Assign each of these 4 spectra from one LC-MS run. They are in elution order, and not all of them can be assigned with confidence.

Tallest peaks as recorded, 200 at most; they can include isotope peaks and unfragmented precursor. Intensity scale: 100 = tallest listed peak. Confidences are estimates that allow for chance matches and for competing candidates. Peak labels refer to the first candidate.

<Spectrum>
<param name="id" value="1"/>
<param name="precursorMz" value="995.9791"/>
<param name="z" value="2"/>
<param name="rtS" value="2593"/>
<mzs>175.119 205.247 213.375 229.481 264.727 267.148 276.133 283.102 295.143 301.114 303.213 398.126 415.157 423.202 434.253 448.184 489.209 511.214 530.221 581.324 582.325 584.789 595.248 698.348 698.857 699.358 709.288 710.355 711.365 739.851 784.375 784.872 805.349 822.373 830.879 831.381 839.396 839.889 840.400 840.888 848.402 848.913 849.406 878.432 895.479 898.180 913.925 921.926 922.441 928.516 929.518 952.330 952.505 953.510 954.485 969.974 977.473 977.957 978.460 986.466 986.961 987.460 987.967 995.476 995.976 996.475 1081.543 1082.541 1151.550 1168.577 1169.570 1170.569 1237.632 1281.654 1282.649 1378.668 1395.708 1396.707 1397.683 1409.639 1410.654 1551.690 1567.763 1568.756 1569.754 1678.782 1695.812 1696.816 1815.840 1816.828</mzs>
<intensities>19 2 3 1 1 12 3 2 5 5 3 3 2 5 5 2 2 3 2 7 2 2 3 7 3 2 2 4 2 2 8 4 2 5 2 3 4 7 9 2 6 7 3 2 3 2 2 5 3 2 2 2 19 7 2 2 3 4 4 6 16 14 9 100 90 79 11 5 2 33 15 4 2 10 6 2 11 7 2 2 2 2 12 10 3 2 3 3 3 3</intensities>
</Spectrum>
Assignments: y1 +R (175.12), y2 +K (303.21), y3 +M (434.25), y4 +F (581.32), y5 +E (710.36), y7 +GK (895.48), y8 +G (952.51), y9 +E (1081.54), y10 +S (1168.58), y10^2 (584.79), y11 +L (1281.65), y12 +N (1395.71), y12^2 (698.35), y14 +GD (1567.76), y14^2 (784.38), y15 +Q (1695.81), y15^2 (848.40), y16^2 +F (921.93), b2 +FF (295.14), b3 +Q (423.20), b5 +GD (595.25), b6 +N (709.29), b7 +L (822.37), b13 (1409.64), b16 +FMK (1815.84), y10-NH3 (1151.55), y12-NH3 (1378.67), y15-NH3 (1678.78), y15-H2O^2 (839.40), y15-NH3^2 (839.89), b7-NH3 (805.35), a2 (267.15), p-H2O^2 (986.47), p-NH3^2 (986.96), p^2 (995.48), internal FQ (276.13), internal QGD (301.11), internal QGDN (415.16), internal FQGD (448.18), y4 isotope (582.33), y5 isotope (711.37), y14^2 isotope (784.87), y8 isotope (953.51), p-NH3^2 isotope (987.46), p-NH3^2 2nd isotope (987.97), p^2 isotope (995.98), p^2 2nd isotope (996.48), y9 isotope (1082.54), y10 isotope (1169.57), y10 2nd isotope (1170.57), y11 isotope (1282.65), y12 isotope (1396.71), b13 isotope (1410.65), y14 isotope (1568.76), y14 2nd isotope (1569.75), y15 isotope (1696.82)
Best hit: FFQGDNLSEGGKEFMKR with an M+1 precursor
Reliability: 0.99
Chemical formula: C88H132N24O27S; Bonds covered: 14 of 16; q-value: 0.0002

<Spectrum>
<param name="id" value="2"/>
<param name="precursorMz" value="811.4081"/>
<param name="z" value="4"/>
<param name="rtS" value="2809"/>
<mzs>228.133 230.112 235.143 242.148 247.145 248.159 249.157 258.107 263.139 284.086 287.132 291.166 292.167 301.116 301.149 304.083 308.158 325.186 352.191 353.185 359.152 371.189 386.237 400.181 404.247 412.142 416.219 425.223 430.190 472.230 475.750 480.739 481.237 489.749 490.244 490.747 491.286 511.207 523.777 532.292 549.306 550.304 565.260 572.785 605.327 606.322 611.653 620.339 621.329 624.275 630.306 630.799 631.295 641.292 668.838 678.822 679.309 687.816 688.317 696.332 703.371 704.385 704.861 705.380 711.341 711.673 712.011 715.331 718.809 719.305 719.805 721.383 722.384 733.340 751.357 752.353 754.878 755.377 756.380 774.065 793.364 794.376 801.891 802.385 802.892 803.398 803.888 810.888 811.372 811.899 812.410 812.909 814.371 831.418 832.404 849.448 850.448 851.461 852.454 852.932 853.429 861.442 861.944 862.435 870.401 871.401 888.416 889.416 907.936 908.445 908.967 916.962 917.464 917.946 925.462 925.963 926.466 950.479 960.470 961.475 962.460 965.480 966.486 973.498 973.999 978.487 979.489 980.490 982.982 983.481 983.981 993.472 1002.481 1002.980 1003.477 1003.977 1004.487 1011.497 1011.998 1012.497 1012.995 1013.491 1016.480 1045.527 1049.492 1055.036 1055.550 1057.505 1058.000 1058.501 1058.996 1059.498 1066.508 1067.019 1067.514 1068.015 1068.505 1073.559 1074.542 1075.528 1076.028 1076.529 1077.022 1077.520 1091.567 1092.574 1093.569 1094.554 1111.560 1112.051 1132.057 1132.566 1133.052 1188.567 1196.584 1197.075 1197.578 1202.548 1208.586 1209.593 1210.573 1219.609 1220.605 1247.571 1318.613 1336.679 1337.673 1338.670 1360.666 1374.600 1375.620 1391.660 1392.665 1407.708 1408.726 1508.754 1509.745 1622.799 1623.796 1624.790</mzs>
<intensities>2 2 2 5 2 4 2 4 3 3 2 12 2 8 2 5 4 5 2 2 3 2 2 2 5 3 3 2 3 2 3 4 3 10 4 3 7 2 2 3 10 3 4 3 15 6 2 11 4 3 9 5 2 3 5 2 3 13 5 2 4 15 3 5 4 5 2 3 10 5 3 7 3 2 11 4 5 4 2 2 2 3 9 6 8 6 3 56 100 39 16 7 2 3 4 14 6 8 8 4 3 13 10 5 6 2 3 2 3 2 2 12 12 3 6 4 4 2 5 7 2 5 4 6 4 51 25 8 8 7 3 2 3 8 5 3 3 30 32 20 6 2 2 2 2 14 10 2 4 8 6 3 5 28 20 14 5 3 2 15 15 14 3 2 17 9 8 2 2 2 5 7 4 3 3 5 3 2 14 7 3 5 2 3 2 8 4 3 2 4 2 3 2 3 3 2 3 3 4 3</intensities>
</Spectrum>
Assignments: y3 +SGK (291.17), y4 +L (404.25), y5 +S (491.29), y6 +N (605.33), y7 +V (704.39), y8 +F (851.46), y11 +DQN (1208.59), y12 +K (1336.68), y12^2 (668.84), y13 +A (1407.71), y14 +T (1508.75), y14^2 (754.88), y15 +N (1622.80), y16^2 +V (861.44), y17^2 +Q (925.46), y18^2 +D (982.98), y19^2 +G (1011.50), y20^2 +Q (1075.53), y21^2 +I (1132.06), y22^2 +E (1196.58), b4 (386.24), b5 +Y (549.31), b6 +A (620.34), b7 +T (721.38), b8 +Q (849.45), b8^2 (425.22), b9 +E (978.49), b9^2 (489.75), b10 +I (1091.57), b11 +Q (1219.61), b13 +GD (1391.66), b13^2 (696.33), b20^2 (1074.54), y16-NH3^2 (852.93), y17-NH3^2 (916.96), y19-H2O^2 (1002.48), y19-NH3^2 (1002.98), y20-H2O^2 (1066.51), y20-NH3^2 (1067.02), b7-H2O (703.37), b7-H2O^2 (352.19), b8-H2O (831.42), b8-NH3 (832.40), b8-H2O^2 (416.22), b9-H2O (960.47), b9-NH3 (961.48), b9-H2O^2 (480.74), b10-H2O (1073.56), b12-NH3^2 (630.31), b13-NH3^2 (687.82), b14-H2O^2 (751.36), internal QV (228.13), internal TQ (230.11), internal IQ (242.15), internal FV (247.15), internal QE (258.11), internal NTA (287.13), internal ATQ (301.15), internal TQE (359.15), internal QEI (371.19), internal GDQV (400.18), internal ATQE (430.19), y3 isotope (292.17), b9-H2O^2 isotope (481.24), b13-NH3^2 isotope (688.32), b7 isotope (722.38), y14^2 isotope (755.38), b8 isotope (850.45), y16-NH3^2 isotope (853.43), y16^2 isotope (861.94), y17-NH3^2 isotope (917.46), y17^2 isotope (925.96), y17^2 2nd isotope (926.47), b9 isotope (979.49), b9 2nd isotope (980.49), y18^2 isotope (983.48), y18^2 2nd isotope (983.98), y19-NH3^2 isotope (1003.48), y19-NH3^2 2nd isotope (1003.98), y19-NH3^2 3rd isotope (1004.49), y19^2 isotope (1012.00), y19^2 2nd isotope (1012.50), y19^2 3rd isotope (1013.00), y20-NH3^2 isotope (1067.51), y20-NH3^2 2nd isotope (1068.02), y20^2 isotope (1076.03), y20^2 2nd isotope (1076.53), y20^2 3rd isotope (1077.02), b10 isotope (1092.57), b10 2nd isotope (1093.57), y21^2 isotope (1132.57), y11 isotope (1209.59), b11 isotope (1220.61), y12 isotope (1337.67), y12 2nd isotope (1338.67), b13 isotope (1392.67), y14 isotope (1509.75), y15 isotope (1623.80), y15 2nd isotope (1624.79)
Best hit: KSLGYATQEIQGDQVNTAKDQNFVNSLSGK with an M+2 precursor
Reliability: 0.99
Chemical formula: C138H222N40O50; Bonds covered: 23 of 29; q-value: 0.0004

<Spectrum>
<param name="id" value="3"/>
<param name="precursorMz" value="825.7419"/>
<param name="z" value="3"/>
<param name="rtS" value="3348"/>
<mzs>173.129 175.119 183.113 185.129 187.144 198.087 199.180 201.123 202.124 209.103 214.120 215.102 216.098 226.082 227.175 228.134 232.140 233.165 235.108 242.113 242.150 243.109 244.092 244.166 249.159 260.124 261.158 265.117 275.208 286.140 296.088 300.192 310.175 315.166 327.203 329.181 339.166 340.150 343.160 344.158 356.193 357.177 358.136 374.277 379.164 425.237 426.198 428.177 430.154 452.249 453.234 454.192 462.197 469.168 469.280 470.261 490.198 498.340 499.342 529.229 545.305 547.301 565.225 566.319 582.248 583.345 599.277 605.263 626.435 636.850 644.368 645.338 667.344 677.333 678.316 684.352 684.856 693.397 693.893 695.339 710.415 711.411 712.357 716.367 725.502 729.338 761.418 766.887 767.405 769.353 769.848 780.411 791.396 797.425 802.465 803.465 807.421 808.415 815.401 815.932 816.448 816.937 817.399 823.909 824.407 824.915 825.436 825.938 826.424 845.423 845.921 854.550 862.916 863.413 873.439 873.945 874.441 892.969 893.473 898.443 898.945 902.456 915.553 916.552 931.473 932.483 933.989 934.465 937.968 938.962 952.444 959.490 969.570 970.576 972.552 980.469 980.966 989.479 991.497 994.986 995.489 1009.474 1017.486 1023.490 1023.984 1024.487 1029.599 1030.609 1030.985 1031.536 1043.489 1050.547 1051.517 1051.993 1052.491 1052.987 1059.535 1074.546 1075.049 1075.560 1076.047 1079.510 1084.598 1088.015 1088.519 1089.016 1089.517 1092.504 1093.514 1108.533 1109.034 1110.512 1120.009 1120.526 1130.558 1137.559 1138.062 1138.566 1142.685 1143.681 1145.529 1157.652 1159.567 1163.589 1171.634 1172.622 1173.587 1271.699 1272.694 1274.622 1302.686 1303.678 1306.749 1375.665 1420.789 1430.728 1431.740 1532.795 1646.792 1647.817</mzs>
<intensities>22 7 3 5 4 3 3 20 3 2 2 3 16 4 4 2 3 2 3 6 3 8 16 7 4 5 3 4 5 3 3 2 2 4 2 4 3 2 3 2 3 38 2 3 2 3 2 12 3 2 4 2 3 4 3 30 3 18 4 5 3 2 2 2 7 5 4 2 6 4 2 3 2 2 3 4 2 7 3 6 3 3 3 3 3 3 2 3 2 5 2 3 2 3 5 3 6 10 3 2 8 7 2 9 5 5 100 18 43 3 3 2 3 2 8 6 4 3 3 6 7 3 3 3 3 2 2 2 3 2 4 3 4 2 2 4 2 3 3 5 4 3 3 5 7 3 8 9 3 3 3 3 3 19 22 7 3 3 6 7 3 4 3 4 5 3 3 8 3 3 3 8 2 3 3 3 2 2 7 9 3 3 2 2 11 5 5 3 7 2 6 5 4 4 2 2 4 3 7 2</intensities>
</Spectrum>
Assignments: y1 +R (175.12), y4 +PII (498.34), y5 +K (626.44), y6 +V (725.50), y7 +E (854.55), y8 +D (969.57), y9 +D (1084.60), y10 +S (1171.63), y11 +M (1302.69), y12^2 +Q[+0.9840] (716.37), y13^2 +T (766.89), y14 +N (1646.79), y14^2 (823.91), y15^2 +V (873.44), y16^2 +E (937.97), y17^2 +N (994.99), y19^2 +DA (1088.02), y20^2 +V (1137.56), b2 +SL (201.12), b3 +V (300.19), b7 (729.34), b10 +VNT (1043.49), y14-NH3^2 (815.40), y19-NH3^2 (1079.51), b2-H2O (183.11), a2 (173.13), internal VDA (286.14), internal VNT (315.17), internal NEV (343.16), internal DANE (430.15), b2 isotope (202.12), y4 isotope (499.34), y14^2 isotope (824.41), y14^2 2nd isotope (824.92), y15^2 isotope (873.95), y15^2 2nd isotope (874.44), y8 isotope (970.58), y17^2 isotope (995.49), y19^2 isotope (1088.52), y19^2 2nd isotope (1089.02), y19^2 3rd isotope (1089.52), y20^2 isotope (1138.06), y20^2 2nd isotope (1138.57)
Best hit: SLVDANEVNTQ[+0.9840]MSDDEVKPIIR with an M+1 precursor
Reliability: 0.60
Could also be: SLVDANEVN[+0.9840]TQMSDDEVKPIIR with an M+1 precursor - 0.25

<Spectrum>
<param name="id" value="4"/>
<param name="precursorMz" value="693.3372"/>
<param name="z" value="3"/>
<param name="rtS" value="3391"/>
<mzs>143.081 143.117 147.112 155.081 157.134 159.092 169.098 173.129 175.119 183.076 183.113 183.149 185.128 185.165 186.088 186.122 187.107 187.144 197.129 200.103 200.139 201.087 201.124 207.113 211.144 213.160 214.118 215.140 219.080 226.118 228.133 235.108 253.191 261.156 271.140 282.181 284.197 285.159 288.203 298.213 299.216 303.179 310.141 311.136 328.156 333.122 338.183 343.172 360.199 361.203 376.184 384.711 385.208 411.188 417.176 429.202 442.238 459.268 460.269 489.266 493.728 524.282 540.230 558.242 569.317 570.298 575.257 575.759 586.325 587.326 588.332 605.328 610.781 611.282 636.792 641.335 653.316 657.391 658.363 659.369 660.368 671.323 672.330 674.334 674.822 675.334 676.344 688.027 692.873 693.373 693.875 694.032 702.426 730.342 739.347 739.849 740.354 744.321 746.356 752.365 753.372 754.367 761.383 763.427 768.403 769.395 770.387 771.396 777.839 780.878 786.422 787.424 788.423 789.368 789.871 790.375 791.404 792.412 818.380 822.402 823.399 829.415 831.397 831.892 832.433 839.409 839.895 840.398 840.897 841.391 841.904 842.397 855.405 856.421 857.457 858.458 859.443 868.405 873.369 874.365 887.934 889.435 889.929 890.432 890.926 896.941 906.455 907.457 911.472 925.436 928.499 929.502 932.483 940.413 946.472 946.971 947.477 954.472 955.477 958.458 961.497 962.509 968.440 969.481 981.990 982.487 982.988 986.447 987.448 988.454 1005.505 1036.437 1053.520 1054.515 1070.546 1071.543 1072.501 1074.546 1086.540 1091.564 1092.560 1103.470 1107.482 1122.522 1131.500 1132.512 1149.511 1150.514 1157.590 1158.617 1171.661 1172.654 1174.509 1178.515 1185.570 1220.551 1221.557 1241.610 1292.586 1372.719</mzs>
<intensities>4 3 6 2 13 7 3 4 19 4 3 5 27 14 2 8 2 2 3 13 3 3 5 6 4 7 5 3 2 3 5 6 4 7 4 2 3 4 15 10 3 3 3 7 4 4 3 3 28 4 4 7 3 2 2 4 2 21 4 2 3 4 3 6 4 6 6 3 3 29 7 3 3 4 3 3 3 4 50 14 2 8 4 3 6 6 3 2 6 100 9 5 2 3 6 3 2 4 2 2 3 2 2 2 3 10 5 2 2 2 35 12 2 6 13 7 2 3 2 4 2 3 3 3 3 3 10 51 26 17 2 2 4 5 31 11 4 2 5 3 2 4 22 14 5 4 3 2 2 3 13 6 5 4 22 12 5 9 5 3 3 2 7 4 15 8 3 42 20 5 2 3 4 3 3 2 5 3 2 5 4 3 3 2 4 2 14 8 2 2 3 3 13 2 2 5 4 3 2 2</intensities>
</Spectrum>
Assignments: y1 +R (175.12), y2 +Q (303.18), y3 +G (360.20), y4 +V (459.27), y5 +Q (587.33), y6 +A (658.36), y7 +Q (786.42), y8 +A (857.46), y9 +A (928.50), y10 +Y (1091.56), b2 +LP (211.14), b6 (671.32), b8 +WE (986.45), b9 +Y (1149.51), b10 +A (1220.55), y3-NH3 (343.17), y4-NH3 (442.24), y5-NH3 (570.30), y6-NH3 (641.34), y7-NH3 (769.40), y9-NH3 (911.47), b6-H2O (653.32), b8-H2O (968.44), b9-H2O (1131.50), a2 (183.15), a3 (284.20), a8 (958.46), internal AA (143.08), internal GQ (186.09), internal AQ (200.10), internal QV-CO (200.14), internal YA-CO (207.11), internal QV (228.13), internal YA (235.11), internal AAQ (271.14), internal TEW (417.18), internal PTETE (558.24), internal PTETEW (744.32), W immonium (159.09), y3 isotope (361.20), y4 isotope (460.27), y5 isotope (588.33), y6 isotope (659.37), y6 2nd isotope (660.37), b6 isotope (672.33), y7 isotope (787.42), y7 2nd isotope (788.42), y8 isotope (858.46), y9 isotope (929.50), b8 isotope (987.45), b8 2nd isotope (988.45), y10 isotope (1092.56), b9-H2O isotope (1132.51), b9 isotope (1150.51), b10 isotope (1221.56)
Best hit: LPTETEWEYAAQAQVGQR with an M+1 precursor
Reliability: 0.99
Chemical formula: C91H137N25O31; Bonds covered: 12 of 17; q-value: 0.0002

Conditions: The sample is from Maribacter sp. MAR_2009_72. Sample conditions: strain: MAR_2009_72 (DSM 29384); material: cells; medium: HaHa_100V with 0.3 g/L casamino acids; treatment: galactose; dose: 2 g/L; time: harvest at OD600 0.25. Proteins were cut into peptides with trypsin. Spectra were recorded on Q Exactive HF using HCD fragmentation.